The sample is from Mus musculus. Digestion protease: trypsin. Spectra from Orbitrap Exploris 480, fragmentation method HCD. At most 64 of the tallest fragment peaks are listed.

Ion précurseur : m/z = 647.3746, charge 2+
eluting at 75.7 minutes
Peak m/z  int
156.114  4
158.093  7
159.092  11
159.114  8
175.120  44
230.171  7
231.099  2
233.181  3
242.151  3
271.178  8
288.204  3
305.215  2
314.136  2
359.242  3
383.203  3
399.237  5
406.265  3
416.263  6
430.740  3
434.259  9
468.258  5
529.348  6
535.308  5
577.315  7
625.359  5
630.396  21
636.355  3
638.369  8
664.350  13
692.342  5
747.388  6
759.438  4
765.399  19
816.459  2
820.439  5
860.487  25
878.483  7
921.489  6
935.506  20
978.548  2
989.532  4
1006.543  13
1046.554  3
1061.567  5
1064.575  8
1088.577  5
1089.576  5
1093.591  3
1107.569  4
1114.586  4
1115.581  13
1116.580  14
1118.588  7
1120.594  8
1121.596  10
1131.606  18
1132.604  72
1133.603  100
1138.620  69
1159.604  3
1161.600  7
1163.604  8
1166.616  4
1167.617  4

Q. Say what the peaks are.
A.
y1-NH3	158.093
y1	175.120
int LGA	242.151
y2-NH3	271.178
y2	288.204
tag ion	305.215
y3	359.242
y4-NH3	399.237
a1	406.265
y4	416.263
b1	434.259
y5	529.348
b2	535.308
y6	630.396
a3	636.355
parent-H2O++	638.369
b3	664.350
b4-H2O	747.388
y7	759.438
b4	765.399
y8	860.487
b5	878.483
b6	935.506
a7	978.548
b7	1006.543

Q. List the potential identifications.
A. [TMTpro]-ETETLGALR
Confidence: 99%
Next best: none

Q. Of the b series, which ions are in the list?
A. b1, b2, b3, b4, b5, b6 and b7.